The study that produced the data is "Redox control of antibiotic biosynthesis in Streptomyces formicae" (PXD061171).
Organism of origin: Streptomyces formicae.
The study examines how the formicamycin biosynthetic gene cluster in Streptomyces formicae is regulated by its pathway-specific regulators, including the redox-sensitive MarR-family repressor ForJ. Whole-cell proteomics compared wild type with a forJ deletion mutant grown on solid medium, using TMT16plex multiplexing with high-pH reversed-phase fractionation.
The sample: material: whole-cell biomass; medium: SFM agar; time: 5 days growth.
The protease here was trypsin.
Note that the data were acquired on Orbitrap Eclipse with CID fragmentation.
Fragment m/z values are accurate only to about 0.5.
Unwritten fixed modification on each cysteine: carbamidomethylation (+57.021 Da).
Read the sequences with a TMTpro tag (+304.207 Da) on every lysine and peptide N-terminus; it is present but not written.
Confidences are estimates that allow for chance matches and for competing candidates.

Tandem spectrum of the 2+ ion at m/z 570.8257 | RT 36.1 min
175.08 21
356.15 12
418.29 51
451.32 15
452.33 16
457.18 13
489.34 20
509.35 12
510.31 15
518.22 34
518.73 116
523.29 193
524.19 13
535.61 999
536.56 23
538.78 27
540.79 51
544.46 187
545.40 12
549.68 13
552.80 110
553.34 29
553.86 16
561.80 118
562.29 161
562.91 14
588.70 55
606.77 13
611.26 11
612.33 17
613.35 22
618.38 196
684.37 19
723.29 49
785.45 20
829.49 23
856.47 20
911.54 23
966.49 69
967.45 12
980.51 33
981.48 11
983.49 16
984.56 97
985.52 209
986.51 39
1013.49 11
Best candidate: LAEPNHR - 98%
Modified residues: only the fixed ones
Precursor mass error: -0.3 ppm
Bonds covered: 4 of 6
Source protein: Forsythia cell detaching factor protein (KY5_6874c, A0A291QJY9)
Protein positions: 329-335
Annotation: y1 +R 175.08, y4 +PNH 523.29, y6 +AE 723.29, b1 +L 418.29, b3 +AE 618.38, b5 +PN 829.49, b6 +H 966.49, precursor-H2O 2+ 561.80, y4 isotope 524.19, b6 isotope 967.45